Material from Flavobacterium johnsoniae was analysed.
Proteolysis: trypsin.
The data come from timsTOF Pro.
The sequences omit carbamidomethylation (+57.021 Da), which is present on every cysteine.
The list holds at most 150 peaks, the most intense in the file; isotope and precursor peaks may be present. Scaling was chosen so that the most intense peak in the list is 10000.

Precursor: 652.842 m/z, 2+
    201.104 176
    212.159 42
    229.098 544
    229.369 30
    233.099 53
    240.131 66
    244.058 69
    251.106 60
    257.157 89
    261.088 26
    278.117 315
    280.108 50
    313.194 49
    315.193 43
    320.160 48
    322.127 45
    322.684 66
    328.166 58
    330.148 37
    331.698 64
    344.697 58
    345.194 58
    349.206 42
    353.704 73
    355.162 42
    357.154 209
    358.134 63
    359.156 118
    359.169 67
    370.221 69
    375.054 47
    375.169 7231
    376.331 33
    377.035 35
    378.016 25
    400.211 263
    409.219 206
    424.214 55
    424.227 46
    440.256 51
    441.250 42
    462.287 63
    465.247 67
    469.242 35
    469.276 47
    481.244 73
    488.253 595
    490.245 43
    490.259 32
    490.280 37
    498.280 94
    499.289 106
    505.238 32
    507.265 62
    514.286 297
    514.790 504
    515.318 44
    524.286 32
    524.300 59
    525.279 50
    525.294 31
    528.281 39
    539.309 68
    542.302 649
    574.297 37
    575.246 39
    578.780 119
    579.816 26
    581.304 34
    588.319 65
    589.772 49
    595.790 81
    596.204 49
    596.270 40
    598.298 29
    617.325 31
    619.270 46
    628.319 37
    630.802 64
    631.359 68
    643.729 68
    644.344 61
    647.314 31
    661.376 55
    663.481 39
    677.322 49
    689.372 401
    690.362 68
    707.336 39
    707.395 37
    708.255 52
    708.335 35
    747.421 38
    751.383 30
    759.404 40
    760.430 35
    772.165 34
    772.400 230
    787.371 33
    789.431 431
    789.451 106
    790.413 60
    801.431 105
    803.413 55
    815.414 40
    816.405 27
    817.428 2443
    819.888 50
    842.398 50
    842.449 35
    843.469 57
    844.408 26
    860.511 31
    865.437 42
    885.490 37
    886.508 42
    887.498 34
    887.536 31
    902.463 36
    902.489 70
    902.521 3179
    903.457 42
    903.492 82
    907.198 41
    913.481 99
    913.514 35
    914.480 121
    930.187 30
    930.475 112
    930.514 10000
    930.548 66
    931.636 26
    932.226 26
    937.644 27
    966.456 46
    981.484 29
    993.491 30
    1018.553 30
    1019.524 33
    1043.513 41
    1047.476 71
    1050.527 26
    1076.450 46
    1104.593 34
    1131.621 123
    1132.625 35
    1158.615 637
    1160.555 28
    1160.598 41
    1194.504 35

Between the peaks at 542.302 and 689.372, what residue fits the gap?
The separation is 147.070, consistent with phenylalanine (F) at residue mass 147.068.

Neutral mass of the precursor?
Applying (m/z − 1.00728) × 2 yields 1303.669 Da.

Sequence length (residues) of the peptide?
Number of residues: 12.

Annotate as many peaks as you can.
930.514 -> b9, 375.169 -> y3, 902.521 -> a9, 817.428 -> b8, 542.302 -> b6, 1158.615 -> b11, 488.253 -> y4, 229.098 -> PM internal, 789.431 -> a8, 689.372 -> b7, 278.117 -> y2, 514.286 -> b10 2+, 400.211 -> b8-H2O 2+, 409.219 -> b8 2+, 201.104 -> PM-CO internal, 913.481 -> b9-NH3, 370.221 -> b4, 661.376 -> a7, 525.279 -> b6-NH3, 313.194 -> b3, 320.160 -> ATF internal, 424.227 -> b5-NH3, 261.088 -> y2-NH3

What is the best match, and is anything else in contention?
RVGGATFQIPMQ
Assignment confidence: 0.99

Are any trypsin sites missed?
1 in total, after R1.

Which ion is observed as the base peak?
The peak at m/z 930.514 belongs to b9, i.e. the first 9 residues (RVGGATFQI), charge 1+.

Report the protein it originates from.
Small ribosomal subunit protein uS7 (rpsG, A5FMY4), residues 81 to 92.